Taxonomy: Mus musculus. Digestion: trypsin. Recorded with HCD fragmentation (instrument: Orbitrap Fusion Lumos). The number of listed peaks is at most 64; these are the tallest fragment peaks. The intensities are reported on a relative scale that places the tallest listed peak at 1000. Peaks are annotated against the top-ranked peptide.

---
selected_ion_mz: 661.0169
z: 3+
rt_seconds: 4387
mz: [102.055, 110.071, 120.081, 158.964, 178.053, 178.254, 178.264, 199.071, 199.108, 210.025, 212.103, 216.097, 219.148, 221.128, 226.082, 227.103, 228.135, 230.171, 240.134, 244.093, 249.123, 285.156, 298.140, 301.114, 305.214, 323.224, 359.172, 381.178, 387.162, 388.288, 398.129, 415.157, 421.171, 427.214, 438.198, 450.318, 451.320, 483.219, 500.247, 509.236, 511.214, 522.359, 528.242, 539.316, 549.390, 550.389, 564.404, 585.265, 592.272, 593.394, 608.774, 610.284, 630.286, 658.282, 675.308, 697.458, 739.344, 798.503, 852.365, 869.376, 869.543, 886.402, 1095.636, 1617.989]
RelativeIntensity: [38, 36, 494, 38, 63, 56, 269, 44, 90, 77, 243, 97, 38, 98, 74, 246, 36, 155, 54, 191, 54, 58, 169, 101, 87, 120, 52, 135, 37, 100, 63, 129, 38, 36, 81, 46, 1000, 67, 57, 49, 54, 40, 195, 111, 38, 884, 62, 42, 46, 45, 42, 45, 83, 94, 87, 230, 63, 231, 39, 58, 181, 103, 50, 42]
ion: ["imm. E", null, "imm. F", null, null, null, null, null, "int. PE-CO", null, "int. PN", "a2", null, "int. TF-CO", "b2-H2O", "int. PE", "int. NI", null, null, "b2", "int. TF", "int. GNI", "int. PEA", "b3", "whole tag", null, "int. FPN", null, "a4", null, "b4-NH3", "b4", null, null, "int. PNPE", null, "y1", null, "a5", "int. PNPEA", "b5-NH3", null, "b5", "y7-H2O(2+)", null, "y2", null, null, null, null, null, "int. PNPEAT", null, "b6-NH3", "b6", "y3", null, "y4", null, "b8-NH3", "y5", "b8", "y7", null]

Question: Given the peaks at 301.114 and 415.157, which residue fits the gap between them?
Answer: The step is 114.043; asparagine (N) has residue mass 114.043 and matches it.

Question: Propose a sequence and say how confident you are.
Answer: {"NEGNIFPNPEATFVK[+304.2071]": "99%"}

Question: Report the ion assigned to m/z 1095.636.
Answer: m/z 1095.636 corresponds to y7, i.e. the last 7 residues (PEATFVK), charge 1+.

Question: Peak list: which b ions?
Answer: b2, b3, b4, b5, b6 and b8.